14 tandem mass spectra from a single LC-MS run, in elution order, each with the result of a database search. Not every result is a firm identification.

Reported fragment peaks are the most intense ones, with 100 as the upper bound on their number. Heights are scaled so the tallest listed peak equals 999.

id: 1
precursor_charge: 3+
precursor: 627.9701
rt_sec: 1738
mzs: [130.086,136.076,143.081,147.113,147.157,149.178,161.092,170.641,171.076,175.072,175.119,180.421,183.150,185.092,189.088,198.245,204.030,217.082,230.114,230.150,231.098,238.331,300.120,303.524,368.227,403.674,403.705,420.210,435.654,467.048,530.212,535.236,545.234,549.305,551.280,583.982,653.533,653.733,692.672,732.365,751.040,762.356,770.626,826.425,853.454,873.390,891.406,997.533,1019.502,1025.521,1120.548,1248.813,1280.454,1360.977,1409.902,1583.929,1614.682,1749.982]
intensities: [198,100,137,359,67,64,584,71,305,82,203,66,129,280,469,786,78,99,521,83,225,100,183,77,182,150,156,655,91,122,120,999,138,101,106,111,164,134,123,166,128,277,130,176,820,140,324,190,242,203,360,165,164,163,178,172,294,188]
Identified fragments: y(1)-NH3 = 130.086, y(1) = 147.113, a(2) = 161.092, b(2)-H2O = 171.076, b(2) = 189.088, internal-SE = 217.082, internal-TK = 230.150, internal-ET = 231.098, b(3)-H2O = 300.120, y(4) = 420.210, y(5) = 535.236, y(13)(2+) = 732.365, b(7) = 762.356, y(8)-H2O = 873.390, y(8) = 891.406, y(9) = 1019.502, b(10) = 1120.548
Candidate sequences: {"TSETTELTKENIN(+0.98)GSEK": "99%"}
PTMs: deamidation on N13
Mass error: +1.8 ppm
Matched intensity: 43%
From protein: PKS_ER domain-containing protein (A0A5K4F542)
Residues: 1664-1680

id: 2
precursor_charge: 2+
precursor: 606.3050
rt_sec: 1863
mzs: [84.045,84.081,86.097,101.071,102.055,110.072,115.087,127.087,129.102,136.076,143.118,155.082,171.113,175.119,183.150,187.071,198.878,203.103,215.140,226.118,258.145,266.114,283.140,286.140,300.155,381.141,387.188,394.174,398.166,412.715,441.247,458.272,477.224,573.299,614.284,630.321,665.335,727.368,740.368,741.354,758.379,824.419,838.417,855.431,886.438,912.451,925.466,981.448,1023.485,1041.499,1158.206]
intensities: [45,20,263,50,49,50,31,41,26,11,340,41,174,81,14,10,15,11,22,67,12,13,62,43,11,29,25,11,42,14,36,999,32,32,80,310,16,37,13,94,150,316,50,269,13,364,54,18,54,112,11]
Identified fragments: E-H2O immonium = 84.045, L/I immonium = 86.097, Q immonium = 101.071, E immonium = 102.055, internal-GP-CO = 127.087, a(2) = 143.118, internal-GP = 155.082, b(2) = 171.113, y(1) = 175.119, internal-EG = 187.071, internal-PQ = 226.118, internal-GPQ = 283.140, b(3) = 300.155, internal-PQGD = 398.166, y(4)-NH3 = 441.247, y(4) = 458.272, y(5) = 573.299, y(6) = 630.321, y(7)-H2O = 740.368, y(7)-NH3 = 741.354, y(7) = 758.379, y(8) = 855.431, y(9) = 912.451, y(10)-H2O = 1023.485, y(10) = 1041.499
Candidate sequences: {"GLEGPQGDP(+15.99)GLR": "70%"}

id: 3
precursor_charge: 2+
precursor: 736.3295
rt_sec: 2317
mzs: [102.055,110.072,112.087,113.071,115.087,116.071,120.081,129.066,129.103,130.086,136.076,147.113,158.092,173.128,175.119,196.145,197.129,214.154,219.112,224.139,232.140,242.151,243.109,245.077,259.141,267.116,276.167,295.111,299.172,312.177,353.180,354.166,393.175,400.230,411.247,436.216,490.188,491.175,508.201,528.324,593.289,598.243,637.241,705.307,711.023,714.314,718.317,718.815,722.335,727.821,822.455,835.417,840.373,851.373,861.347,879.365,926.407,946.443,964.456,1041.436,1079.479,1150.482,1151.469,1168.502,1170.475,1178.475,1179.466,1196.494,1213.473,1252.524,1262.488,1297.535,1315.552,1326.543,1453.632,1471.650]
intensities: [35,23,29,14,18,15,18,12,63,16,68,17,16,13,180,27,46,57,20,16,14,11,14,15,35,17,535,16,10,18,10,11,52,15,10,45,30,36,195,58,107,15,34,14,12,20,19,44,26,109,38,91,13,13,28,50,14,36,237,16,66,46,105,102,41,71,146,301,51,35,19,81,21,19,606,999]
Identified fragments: E immonium = 102.055, R-NH3 immonium = 112.087, y(1)-NH3 = 158.092, y(1) = 175.119, a(2) = 214.154, b(2)-H2O = 224.139, b(2) = 242.151, internal-DE = 245.077, y(2)-NH3 = 259.141, y(2) = 276.167, b(3) = 393.175, b(4)-H2O = 490.188, b(4)-NH3 = 491.175, b(4) = 508.201, y(5) = 593.289, b(5) = 637.241, y(6)-NH3 = 705.307, y(6) = 722.335, p-NH3(2+) = 727.821, y(7) = 835.417, a(7) = 851.373, b(7) = 879.365, y(8)-H2O = 946.443, y(8) = 964.456, y(9) = 1079.479, a(10) = 1168.502, b(10)-H2O = 1178.475, b(10)-NH3 = 1179.466, b(10) = 1196.494, y(10)-NH3 = 1213.473, b(11) = 1297.535, p = 1471.650
Candidate sequences: {"QLEDELESTETR and a sodium ion in place of a proton (+21.982 Da), position not fixed by the fragments": "90%"}

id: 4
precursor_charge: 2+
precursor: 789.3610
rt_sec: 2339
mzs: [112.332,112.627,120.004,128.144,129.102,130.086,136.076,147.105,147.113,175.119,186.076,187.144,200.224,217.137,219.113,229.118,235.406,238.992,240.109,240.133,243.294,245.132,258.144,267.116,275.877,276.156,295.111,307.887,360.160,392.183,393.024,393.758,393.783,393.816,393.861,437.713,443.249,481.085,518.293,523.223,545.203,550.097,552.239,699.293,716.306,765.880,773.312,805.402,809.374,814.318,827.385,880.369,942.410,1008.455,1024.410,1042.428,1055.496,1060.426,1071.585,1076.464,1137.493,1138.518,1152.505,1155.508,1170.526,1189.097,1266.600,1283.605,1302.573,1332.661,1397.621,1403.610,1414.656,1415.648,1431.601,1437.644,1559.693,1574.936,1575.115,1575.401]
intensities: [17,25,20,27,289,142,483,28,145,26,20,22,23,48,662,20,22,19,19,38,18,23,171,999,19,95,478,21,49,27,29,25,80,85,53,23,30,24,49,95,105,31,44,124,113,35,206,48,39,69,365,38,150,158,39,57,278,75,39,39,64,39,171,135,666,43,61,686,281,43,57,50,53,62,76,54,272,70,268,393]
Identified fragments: y(1)-H2O = 129.102, y(1)-NH3 = 130.086, Y immonium = 136.076, y(1) = 147.113, internal-MI-CO = 217.137, internal-ID = 229.118, internal-MI = 245.132, y(2)-H2O = 258.144, a(2) = 267.116, y(2) = 276.156, b(2) = 295.111, internal-MID = 360.160, y(4) = 518.293, b(4) = 523.223, b(12)(2+) = 716.306, b(6) = 773.312, y(7) = 805.402, y(8) = 942.410, b(9)-H2O = 1042.428, y(9) = 1055.496, b(9) = 1060.426, y(10)-H2O = 1152.505, y(10) = 1170.526, y(11) = 1283.605, b(11) = 1302.573, y(12)-NH3 = 1397.621, a(12) = 1403.610, y(12) = 1414.656, y(12) iso1 = 1415.648, b(12) = 1431.601
Candidate sequences: {"YMIDLDGTENKEK with a sodium ion in place of a proton (+21.982 Da) (unlocalised)": "90%"}
From protein: Enolase (ENO, Q27877)
Residues: 93-105

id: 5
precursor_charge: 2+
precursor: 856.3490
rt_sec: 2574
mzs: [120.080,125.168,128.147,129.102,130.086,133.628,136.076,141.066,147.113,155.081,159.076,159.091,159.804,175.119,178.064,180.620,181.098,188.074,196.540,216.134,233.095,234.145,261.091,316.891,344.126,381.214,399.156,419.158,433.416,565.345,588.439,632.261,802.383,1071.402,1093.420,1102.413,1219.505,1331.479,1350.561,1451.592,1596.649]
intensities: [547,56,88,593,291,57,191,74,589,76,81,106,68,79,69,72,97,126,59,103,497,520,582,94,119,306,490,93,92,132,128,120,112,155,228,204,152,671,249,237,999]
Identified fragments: F immonium = 120.080, y(1)-H2O = 129.102, y(1)-NH3 = 130.086, internal-TG-H2O = 141.066, y(1) = 147.113, internal-TG = 159.076, y(2)-H2O = 216.134, a(2) = 233.095, y(2) = 234.145, b(2) = 261.091, b(3)-H2O = 344.126, y(3) = 381.214, b(4) = 419.158, y(5) = 632.261, y(9) = 1093.420, b(12) = 1331.479, y(12) = 1350.561, y(13) = 1451.592
Candidate sequences: {"METGSIMTNDNDFSK plus a sodium ion in place of a proton (+21.982 Da), site not determined": "90%"}

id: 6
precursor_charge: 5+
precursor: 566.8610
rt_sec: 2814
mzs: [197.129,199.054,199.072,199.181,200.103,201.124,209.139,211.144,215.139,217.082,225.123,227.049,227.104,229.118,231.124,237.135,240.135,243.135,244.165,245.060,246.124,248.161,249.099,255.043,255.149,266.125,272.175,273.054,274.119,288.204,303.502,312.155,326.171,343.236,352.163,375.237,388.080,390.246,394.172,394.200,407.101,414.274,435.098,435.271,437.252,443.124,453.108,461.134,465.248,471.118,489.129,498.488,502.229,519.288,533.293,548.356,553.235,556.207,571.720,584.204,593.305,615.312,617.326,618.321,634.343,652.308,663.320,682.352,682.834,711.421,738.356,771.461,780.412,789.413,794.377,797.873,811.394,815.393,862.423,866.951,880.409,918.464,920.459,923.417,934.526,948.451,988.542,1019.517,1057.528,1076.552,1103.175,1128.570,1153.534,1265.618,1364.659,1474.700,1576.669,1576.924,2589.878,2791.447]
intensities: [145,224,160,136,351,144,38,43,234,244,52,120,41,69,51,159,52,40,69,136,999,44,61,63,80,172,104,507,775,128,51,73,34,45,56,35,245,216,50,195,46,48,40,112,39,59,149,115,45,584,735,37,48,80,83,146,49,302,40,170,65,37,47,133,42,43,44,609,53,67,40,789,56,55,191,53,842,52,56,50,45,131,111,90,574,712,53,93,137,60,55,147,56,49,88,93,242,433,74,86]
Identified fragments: a(2) = 245.060, b(2)-H2O = 255.043, b(2) = 273.054, internal-DVH = 352.163, b(3) = 388.080, y(3) = 390.246, a(4) = 461.134, internal-LDVH = 465.248, b(4)-H2O = 471.118, b(4) = 489.129, internal-SWLD = 502.229, y(4) = 519.288, b(5)-H2O = 584.204, y(5) = 682.352, y(6) = 811.394, y(7) = 948.451, y(8) = 1076.552, y(12)-NH3 = 1474.700
Candidate sequences: {"C(+39.99)EDTISWLDVHQSAEKHEYESKR": "40%"}

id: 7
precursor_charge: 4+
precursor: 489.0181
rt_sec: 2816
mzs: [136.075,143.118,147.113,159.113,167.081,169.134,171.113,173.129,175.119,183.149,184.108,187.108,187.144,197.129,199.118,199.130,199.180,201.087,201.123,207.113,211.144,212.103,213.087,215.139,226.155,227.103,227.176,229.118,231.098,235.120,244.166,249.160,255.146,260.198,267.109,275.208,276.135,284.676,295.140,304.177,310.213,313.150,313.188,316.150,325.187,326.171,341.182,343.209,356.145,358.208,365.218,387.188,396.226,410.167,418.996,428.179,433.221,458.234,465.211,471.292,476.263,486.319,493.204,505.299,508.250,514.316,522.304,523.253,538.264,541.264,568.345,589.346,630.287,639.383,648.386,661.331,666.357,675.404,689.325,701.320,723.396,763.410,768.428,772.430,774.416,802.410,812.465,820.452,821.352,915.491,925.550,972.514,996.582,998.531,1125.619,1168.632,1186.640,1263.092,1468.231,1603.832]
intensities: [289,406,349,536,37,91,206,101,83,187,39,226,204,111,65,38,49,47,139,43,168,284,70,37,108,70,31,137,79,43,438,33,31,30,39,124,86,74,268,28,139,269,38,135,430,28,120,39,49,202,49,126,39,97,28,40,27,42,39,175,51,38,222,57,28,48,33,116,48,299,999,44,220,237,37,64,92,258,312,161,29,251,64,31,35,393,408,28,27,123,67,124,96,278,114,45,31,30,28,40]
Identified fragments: y(1) = 147.113, a(2) = 201.123, b(2) = 229.118, y(2) = 275.208, b(3) = 326.171, y(4) = 505.299, b(5)-H2O = 523.253, b(5) = 541.264, y(6) = 675.404, b(15)(2+) = 774.416, y(7) = 812.465, y(8) = 925.550, y(9) = 996.582, y(10) = 1125.619
Candidate sequences: {"IDPNTVSVEAIHGLTEKK picked at isotope +2": "99%"}
PTMs: none
Matched intensity: 17%

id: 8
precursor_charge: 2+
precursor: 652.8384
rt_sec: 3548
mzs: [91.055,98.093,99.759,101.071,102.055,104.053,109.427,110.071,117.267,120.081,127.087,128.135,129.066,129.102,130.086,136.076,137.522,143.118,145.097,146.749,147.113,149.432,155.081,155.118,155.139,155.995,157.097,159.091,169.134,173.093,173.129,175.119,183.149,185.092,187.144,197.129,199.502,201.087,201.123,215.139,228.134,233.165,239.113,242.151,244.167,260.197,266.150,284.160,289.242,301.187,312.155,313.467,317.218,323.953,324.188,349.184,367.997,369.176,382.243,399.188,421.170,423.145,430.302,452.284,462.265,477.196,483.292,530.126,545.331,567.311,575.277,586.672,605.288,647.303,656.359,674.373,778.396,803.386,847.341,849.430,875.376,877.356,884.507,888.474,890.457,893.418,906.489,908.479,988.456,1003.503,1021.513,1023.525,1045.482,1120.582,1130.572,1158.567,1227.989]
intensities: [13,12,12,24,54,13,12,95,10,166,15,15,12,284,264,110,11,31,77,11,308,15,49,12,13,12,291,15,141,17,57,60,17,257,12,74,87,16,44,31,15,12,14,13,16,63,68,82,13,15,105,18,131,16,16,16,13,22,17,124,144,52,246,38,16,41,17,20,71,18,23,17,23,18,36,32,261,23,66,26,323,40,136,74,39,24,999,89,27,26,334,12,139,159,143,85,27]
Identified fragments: E immonium = 102.055, y(1)-H2O = 129.102, y(1)-NH3 = 130.086, y(1) = 147.113, a(2) = 157.097, internal-PV-CO = 169.134, b(2) = 185.092, internal-PV = 197.129, y(2) = 260.197, b(3)-H2O = 266.150, b(3) = 284.160, y(3) = 317.218, b(4) = 421.170, y(4) = 430.302, internal-D(+21.98)PIE = 477.196, y(5) = 545.331, y(6)-H2O = 656.359, y(6) = 674.373, b(8) = 875.376, y(8) = 884.507, b(9) = 988.456, y(9)-H2O = 1003.503, y(9) = 1021.513, b(10) = 1045.482, y(10) = 1120.582, a(11) = 1130.572, b(11) = 1158.567
Candidate sequences: {"SPVDPIEDLGLK and a sodium ion in place of a proton (+21.982 Da), position not fixed by the fragments": "90%"}

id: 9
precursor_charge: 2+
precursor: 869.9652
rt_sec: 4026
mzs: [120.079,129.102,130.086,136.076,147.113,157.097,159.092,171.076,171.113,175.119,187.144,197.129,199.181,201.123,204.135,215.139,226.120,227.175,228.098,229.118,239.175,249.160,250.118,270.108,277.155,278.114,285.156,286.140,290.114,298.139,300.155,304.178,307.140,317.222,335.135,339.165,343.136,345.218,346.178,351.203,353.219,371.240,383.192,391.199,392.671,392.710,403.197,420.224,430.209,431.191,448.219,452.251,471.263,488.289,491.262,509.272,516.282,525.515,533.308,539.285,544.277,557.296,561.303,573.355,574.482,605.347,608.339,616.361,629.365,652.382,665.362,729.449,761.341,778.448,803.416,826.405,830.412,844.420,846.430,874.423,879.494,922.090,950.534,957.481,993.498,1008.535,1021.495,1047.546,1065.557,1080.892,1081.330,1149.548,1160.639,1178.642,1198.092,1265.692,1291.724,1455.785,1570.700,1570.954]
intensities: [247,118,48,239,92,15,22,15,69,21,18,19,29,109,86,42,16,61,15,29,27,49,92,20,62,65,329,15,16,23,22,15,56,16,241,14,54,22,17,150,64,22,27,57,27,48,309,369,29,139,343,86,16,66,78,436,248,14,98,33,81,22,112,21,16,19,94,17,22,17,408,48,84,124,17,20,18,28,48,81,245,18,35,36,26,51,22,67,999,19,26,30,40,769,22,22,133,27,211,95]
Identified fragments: F immonium = 120.079, y(1)-H2O = 129.102, y(1)-NH3 = 130.086, Y immonium = 136.076, y(1) = 147.113, internal-GV = 157.097, b(2) = 171.113, internal-TL-CO = 187.144, internal-TL-H2O = 197.129, internal-II-CO = 199.181, y(2) = 204.135, internal-TL = 215.139, internal-II = 227.175, internal-YI-CO = 249.160, internal-NY-CO = 250.118, internal-YI = 277.155, internal-NY = 278.114, b(3) = 285.156, internal-IGE = 300.155, internal-GNY = 335.135, y(3) = 351.203, internal-NYI = 391.199, a(4) = 420.224, b(4)-H2O = 430.209, b(4)-NH3 = 431.191, b(4) = 448.219, y(4) = 452.251, y(5)-H2O = 491.262, y(5) = 509.272, a(5) = 533.308, b(5)-NH3 = 544.277, b(5) = 561.303, y(6) = 608.339, y(7) = 665.362, y(8) = 778.448, y(9) = 879.494, y(10) = 1008.535, y(11)-H2O = 1047.546, y(11) = 1065.557, y(12)-H2O = 1160.639, y(12) = 1178.642, y(13) = 1291.724
Candidate sequences: {"IGNYIIGETLGVGTFGK": "90%"}
PTMs: none
Mass error: -8.2 ppm
Matched intensity: 74%
From protein: non-specific serine/threonine protein kinase (A0A3G6V9T0)
Residues: 17-33

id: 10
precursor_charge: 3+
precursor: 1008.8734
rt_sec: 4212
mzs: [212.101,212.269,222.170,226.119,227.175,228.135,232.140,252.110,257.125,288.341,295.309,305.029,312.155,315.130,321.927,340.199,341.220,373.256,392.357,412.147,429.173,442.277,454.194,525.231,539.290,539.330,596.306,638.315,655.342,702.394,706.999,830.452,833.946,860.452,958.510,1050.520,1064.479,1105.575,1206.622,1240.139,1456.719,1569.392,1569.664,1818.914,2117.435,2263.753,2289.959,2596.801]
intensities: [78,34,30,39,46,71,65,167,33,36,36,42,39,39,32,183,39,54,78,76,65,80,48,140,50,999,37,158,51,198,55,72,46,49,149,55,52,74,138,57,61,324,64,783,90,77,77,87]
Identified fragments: internal-PN = 212.101, internal-IL = 227.175, internal-NI = 228.135, y(2) = 232.140, internal-QQ = 257.125, b(4) = 315.130, internal-PNK = 340.199, internal-NIL = 341.220, b(5)-NH3 = 412.147, b(5) = 429.173, y(4) = 442.277, b(6)-NH3 = 525.231, y(5) = 539.330, b(7)-NH3 = 638.315, b(7) = 655.342, y(6) = 702.394, y(7) = 830.452, y(8) = 958.510, y(9) = 1105.575, y(10) = 1206.622, y(15) = 1818.914
Candidate sequences: {"GDAANILLVPNKPLC(+57.02)LETFQQYPPLGR": "90%"}
PTMs: carbamidomethylation on C15
Mass error: +2.7 ppm
Matched intensity: 66%

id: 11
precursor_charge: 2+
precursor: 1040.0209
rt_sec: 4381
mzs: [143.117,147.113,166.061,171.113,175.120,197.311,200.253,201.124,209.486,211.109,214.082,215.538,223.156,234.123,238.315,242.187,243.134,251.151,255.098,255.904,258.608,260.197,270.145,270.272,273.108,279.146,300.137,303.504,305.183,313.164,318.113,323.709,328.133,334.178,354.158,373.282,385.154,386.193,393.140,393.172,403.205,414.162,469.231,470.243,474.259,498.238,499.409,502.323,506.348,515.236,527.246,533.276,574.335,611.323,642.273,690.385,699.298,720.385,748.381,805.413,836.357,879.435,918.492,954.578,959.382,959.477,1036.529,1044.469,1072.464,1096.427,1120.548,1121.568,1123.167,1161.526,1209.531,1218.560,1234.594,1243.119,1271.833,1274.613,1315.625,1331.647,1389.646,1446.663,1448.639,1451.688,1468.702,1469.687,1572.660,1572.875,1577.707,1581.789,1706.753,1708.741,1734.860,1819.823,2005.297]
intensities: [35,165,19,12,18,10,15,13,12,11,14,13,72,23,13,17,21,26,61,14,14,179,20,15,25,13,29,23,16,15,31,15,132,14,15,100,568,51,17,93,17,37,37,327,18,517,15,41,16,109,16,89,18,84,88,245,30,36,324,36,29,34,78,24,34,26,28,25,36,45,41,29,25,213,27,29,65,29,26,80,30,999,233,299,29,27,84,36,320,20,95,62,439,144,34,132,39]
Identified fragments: internal-LG-CO = 143.117, y(1) = 147.113, internal-LG = 171.113, internal-IH-CO = 223.156, y(2)-H2O = 242.187, internal-EI = 243.134, internal-IH = 251.151, y(2) = 260.197, a(3) = 300.137, internal-GME = 318.113, b(3) = 328.133, y(3) = 373.282, b(4) = 385.154, internal-PNSD = 414.162, a(5) = 470.243, b(5) = 498.238, y(4) = 502.323, internal-PNSDI = 527.246, b(6) = 611.323, internal-PNSDID = 642.273, y(6) = 690.385, a(7) = 720.385, b(7) = 748.381, y(7) = 805.413, y(8) = 918.492, b(9) = 959.477, y(10) = 1120.548, b(11) = 1161.526, y(11) = 1234.594, b(12) = 1274.613, y(12) = 1331.647, b(13) = 1389.646, b(14) = 1446.663, y(13)-NH3 = 1451.688, y(13) = 1468.702, b(15) = 1577.707, y(14) = 1581.789, b(16) = 1706.753, y(16)-NH3 = 1734.860, b(17) = 1819.823
Candidate sequences: {"C(+39.99)ALGIIHPNSDIDGMEILK": "70%"}

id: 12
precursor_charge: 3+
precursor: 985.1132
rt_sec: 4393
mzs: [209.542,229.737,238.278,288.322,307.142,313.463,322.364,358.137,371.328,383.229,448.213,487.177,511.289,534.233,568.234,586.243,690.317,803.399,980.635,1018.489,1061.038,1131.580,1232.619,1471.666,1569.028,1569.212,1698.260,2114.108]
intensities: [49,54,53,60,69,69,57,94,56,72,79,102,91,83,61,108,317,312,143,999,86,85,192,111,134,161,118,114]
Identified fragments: b(3) = 358.137, y(4) = 448.213, b(4) = 487.177, internal-QNYQ = 534.233, b(5)-H2O = 568.234, b(5) = 586.243, y(6) = 690.317, y(7) = 803.399, y(9) = 1018.489, y(10) = 1131.580, y(11) = 1232.619
Candidate sequences: {"N(+0.98)NQEVMDNLQNYQETISQLNQDASR": "55%", "NN(+0.98)QEVMDNLQNYQETISQLNQDASR": "30%", "NNQ(+0.98)EVMDNLQNYQETISQLNQDASR": "5%"}
From protein: Spectrin beta chain (A0A3Q0KNV9)
Residues: 789-813

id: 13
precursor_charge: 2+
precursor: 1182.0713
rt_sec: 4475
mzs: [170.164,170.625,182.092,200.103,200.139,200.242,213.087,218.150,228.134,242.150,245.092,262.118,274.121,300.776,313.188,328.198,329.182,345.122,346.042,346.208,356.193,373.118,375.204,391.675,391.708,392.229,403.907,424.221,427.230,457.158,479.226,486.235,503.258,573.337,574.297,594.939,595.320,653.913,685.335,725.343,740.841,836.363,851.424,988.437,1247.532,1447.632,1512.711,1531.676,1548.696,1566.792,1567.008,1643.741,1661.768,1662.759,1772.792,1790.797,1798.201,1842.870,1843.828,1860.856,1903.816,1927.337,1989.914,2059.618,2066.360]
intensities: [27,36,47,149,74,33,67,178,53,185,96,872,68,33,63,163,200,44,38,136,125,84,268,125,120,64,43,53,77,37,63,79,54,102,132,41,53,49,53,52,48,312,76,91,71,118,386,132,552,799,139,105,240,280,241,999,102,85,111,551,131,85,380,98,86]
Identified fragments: internal-QA = 200.103, y(2)-H2O = 200.139, y(2) = 218.150, internal-NL = 228.134, internal-LQ = 242.150, b(2)-NH3 = 245.092, b(2) = 262.118, internal-LQA = 313.188, y(3)-H2O = 328.198, y(3)-NH3 = 329.182, y(3) = 346.208, internal-NLQ = 356.193, b(3) = 375.204, internal-NLQA = 427.230, b(4)-NH3 = 486.235, b(4) = 503.258, y(5) = 573.337, b(5) = 574.297, b(6)-NH3 = 685.335, y(7) = 851.424, y(8) = 988.437, y(10) = 1247.532, b(13) = 1512.711, y(13)-NH3 = 1531.676, y(13) = 1548.696, y(14) = 1661.768, y(14) iso1 = 1662.759, b(15)-H2O = 1772.792, b(15) = 1790.797, y(16)-H2O = 1842.870
Candidate sequences: {"FNLQAQLTSLQMDYDNLQAK, carrying a sodium ion in place of a proton (+21.982 Da) at an undetermined site": "90%"}

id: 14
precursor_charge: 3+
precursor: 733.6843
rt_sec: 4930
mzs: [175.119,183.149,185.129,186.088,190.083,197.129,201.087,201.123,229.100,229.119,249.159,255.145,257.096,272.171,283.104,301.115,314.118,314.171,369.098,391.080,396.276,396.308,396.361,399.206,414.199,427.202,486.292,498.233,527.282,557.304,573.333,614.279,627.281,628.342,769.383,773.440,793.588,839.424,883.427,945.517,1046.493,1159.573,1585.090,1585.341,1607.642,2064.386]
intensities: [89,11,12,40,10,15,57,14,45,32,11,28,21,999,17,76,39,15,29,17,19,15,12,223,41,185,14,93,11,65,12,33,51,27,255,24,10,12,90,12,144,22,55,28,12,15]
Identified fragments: y(1) = 175.119, internal-IA = 185.129, internal-GQ = 186.088, internal-AE = 201.087, internal-ID-CO = 201.123, a(2) = 229.100, internal-ID = 229.119, y(2)-NH3 = 255.145, b(2) = 257.096, y(2) = 272.171, internal-DGQ = 301.115, b(3) = 314.118, internal-IAE = 314.171, a(4) = 399.206, internal-IDGQ = 414.199, b(4) = 427.202, b(5) = 498.233, y(5) = 557.304, b(6) = 627.281, y(7) = 769.383, y(8) = 883.427, y(9) = 1046.493, y(10) = 1159.573
Candidate sequences: {"C(+39.99)IGIAEIDGQIYNPDGIDPR": "75%"}

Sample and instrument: Biological source: Schistosoma mansoni. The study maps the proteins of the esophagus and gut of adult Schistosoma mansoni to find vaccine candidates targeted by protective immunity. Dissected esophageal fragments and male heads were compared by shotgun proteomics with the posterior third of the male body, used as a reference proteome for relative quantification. Conditions of this sample: material: esophageal fragment; time: adult, 45 days after mouse infection. Digestion of the proteins employed trypsin.